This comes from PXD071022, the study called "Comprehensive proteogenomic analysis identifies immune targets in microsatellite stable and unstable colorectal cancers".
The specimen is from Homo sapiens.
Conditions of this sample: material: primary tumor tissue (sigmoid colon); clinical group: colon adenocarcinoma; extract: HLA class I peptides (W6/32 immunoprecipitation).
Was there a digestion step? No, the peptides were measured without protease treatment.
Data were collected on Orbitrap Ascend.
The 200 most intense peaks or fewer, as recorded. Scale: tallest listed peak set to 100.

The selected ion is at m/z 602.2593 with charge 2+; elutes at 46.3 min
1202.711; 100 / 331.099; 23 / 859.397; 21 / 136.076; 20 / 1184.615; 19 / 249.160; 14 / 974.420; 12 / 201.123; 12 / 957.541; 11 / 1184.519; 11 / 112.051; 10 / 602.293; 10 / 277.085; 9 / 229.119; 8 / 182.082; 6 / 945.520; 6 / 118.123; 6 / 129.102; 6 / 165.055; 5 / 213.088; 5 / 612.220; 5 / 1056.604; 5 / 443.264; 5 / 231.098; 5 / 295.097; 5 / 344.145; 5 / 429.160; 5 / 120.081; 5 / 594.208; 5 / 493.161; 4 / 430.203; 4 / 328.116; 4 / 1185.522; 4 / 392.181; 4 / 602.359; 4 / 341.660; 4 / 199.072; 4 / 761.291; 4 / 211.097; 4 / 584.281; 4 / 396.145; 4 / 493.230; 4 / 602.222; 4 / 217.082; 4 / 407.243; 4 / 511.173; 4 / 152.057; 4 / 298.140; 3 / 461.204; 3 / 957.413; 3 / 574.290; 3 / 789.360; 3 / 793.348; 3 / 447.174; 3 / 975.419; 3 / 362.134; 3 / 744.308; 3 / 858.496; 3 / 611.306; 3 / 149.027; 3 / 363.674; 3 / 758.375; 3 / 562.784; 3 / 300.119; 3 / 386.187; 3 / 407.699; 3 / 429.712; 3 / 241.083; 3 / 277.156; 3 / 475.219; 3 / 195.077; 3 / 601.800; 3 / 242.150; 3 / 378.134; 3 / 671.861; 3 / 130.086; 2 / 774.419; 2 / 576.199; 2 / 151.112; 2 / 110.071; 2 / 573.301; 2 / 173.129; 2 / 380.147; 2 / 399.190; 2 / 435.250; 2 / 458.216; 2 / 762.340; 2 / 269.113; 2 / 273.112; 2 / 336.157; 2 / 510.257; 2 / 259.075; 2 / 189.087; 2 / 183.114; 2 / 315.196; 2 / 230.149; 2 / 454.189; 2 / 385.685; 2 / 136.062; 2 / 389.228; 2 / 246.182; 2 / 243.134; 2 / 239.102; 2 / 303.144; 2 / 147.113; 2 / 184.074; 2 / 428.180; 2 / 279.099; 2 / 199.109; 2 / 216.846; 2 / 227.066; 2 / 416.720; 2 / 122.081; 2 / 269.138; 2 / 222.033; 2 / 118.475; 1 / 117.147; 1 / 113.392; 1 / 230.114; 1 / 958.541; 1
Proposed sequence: IYDTVTDTEM[Oxidation], 99%
Theoretical neutral mass: 1202.5013 Da
Precursor mass error: +2.3 ppm
Explained intensity: 16%
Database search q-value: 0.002
Species: Homo sapiens
Precursor neutral mass: 1202.504 Da
Stretches of unproven order: I1-Y2, E9-M10
Peak identities: 136.076: imm(Y), 231.098: y2-64, 249.160: a2, 277.085: y2-18, 277.156: b2, 295.097: y2, 378.134: y3-18, 392.181: b3, 396.145: y3, 447.174: y4-64, 475.219: b4-18, 493.161: y4-18, 493.230: b4, 511.173: y4, 574.290: b5-18, 594.208: y5-18, 612.220: y5
Likely interfering peptide: VEDPTNDHIY (2+, m/z 601.77): 182.082: y1, 229.119: b2, 344.145: b3, 762.340: y6, 859.397: y7, 974.420: y8